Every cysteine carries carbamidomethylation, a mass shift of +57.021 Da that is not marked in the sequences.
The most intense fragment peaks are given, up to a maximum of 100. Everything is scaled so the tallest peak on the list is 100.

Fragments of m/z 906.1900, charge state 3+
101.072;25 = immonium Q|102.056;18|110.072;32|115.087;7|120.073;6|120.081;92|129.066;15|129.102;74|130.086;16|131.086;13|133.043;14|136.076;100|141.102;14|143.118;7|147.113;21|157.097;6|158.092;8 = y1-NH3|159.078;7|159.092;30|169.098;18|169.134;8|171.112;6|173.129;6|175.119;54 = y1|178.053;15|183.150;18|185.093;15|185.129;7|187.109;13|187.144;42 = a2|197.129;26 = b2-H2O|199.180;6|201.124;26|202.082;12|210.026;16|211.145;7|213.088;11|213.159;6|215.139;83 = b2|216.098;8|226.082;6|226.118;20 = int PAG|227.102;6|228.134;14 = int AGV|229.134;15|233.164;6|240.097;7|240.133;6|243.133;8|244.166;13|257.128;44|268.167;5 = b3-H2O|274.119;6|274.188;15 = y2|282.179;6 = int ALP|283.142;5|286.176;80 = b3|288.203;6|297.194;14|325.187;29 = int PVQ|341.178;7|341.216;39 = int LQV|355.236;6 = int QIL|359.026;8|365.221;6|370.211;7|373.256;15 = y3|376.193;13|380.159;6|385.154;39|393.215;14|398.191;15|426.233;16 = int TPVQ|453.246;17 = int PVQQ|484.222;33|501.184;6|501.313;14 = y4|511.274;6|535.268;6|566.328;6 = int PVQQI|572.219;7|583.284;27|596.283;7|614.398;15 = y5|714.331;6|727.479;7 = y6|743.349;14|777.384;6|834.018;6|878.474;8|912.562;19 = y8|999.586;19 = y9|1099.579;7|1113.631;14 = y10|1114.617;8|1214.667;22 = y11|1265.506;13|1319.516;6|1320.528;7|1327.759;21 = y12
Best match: TLALPAGVTPVQQILTNSGQLLQVVR (confidence 0.90)
Calculated mass: 2715.5647 Da; Protein match: Transcription initiation factor IIA subunit 1 (GTF2A1, P52655); Position in protein: 142-167; Taxon: Homo sapiens; Observed mass: 2715.548 Da

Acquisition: The sample originates from Homo sapiens. Sample conditions: material: peripheral blood mononuclear cells; treatment: untreated control; extract: cytoplasmic proteins; method: LC-MS/MS, Q Exactive. Precursors were fragmented using HCD.